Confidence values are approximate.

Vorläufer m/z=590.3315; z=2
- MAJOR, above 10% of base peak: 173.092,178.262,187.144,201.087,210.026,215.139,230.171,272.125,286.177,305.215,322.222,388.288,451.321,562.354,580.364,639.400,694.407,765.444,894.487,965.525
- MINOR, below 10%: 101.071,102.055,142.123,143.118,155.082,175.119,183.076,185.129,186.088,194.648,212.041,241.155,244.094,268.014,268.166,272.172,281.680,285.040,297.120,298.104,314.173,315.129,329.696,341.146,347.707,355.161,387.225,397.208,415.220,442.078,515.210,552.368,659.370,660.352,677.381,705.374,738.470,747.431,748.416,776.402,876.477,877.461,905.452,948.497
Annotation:
a2 187.144
y1 451.321
b2 215.139
y3 694.407
y4 765.444
y2 580.364
int. AE 201.087
y6 965.525
b3 286.177
y5 894.487
int. AE-CO 173.092
y2-H2O 562.354
intact tag 305.215
int. AEA 272.125
y3-NH3 677.381
y4-NH3 748.416
b4 415.220
y6-NH3 948.497
int. AE-H2O 183.076
int. EAN-H2O 297.120
b3-H2O 268.166
y5-H2O 876.477
int. IA 185.129
int. EAN 315.129
immonium E 102.055
int. AN 186.088
int. IAE 314.173
y5-NH3 877.461
int. NE 244.094
b4-H2O 397.208
y4-H2O 747.431
a4 387.225
Peptide call: TIAEANEK[+304.2071]
Estimated confidence: confident
Monoisotopic mass: 1178.6468 Da
Bond coverage: 6 of 7
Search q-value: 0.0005
Organism: Mus musculus
Neutral mass: 1178.648 Da
Order taken from the database: T1-I2

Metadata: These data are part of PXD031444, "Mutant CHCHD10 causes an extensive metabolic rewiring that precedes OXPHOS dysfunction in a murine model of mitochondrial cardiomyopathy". The material is from Mus musculus. The proteins underwent trypsin digestion. Fragmentation: HCD; instrument: Orbitrap Fusion Lumos.